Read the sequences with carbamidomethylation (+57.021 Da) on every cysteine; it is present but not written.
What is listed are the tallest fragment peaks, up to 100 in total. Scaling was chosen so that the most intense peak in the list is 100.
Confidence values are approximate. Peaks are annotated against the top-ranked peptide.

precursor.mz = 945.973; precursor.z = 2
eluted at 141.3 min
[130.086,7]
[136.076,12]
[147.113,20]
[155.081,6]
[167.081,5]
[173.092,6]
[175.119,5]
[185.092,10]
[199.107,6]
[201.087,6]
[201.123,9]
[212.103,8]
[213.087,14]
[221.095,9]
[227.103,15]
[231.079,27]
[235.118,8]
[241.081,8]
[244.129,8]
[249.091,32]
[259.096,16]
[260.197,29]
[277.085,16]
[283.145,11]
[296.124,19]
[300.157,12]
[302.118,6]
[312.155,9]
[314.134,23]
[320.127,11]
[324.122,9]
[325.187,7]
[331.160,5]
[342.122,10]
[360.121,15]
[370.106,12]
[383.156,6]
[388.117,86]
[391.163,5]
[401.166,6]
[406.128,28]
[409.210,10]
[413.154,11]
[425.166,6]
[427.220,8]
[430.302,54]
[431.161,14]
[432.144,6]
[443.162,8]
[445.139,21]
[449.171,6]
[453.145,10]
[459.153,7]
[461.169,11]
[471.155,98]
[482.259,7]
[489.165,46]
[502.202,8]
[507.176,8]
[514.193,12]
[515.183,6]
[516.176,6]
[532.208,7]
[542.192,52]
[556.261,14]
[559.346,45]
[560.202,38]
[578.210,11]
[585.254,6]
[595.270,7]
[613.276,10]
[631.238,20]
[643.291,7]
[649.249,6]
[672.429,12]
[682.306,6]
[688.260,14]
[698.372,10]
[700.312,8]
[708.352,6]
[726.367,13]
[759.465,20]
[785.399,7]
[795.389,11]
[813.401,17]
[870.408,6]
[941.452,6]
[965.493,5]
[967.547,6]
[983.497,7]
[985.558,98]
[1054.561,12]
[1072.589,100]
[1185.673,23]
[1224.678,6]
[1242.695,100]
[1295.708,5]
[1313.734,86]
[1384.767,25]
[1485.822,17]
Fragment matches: 147.11 y1, 260.20 y2, 430.30 y4, 559.35 y5, 672.43 y6, 759.47 y7, 985.56 y9, 1072.59 y10, 1185.67 y11, 1242.70 y12, 1313.73 y13, 1384.77 y14, 1485.82 y15, 259.10 b2, 406.13 b3, 507.18 b4, 578.21 b5, 649.25 b6, 130.09 y1-NH3, 967.55 y9-H2O, 1224.68 y12-H2O, 241.08 b2-H2O, 388.12 b3-H2O, 489.17 b4-H2O, 560.20 b5-H2O, 585.25 b6-CH4SO, 631.24 b6-H2O, 688.26 b7-H2O, 155.08 internal TA-H2O, 167.08 internal SP-H2O, 173.09 internal TA, 185.09 internal SP, 199.11 internal PE-CO, 201.12 internal LS, 221.10 internal M[+15.9949]T-CO, 227.10 internal PE, 231.08 internal M[+15.9949]T-H2O, 244.13 internal TAA, 249.09 internal M[+15.9949]T, 277.09 internal EM[+15.9949], 296.12 internal SPE-H2O, 300.16 internal IEG, 302.12 internal M[+15.9949]TA-H2O, 314.13 internal SPE, 320.13 internal M[+15.9949]TA, 391.16 internal M[+15.9949]TAA, 401.17 internal SPES, 427.22 internal LSPE, 449.17 internal EM[+15.9949]TA, 556.26 internal PESIE
Call: EEM[+15.9949]TAAGLSPESIEGILK, probability 0.99
Modified residues: oxidation on M3
Chemical formula: C80H135N19O31S
Monoisotopic mass: 1889.9292 Da
Explained intensity: 67%
Bond coverage: 14 of 17
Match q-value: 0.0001
Residues whose order the peaks leave open: P10-E11, G15-I16

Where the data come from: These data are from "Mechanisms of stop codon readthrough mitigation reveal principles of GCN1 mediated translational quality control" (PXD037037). Species listed for the study: Caenorhabditis elegans and Homo sapiens. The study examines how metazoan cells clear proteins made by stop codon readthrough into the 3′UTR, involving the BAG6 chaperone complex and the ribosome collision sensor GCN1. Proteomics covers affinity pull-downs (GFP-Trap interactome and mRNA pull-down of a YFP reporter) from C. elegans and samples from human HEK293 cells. Enzyme: trypsin. How were the spectra acquired? On Q Exactive HF, using HCD.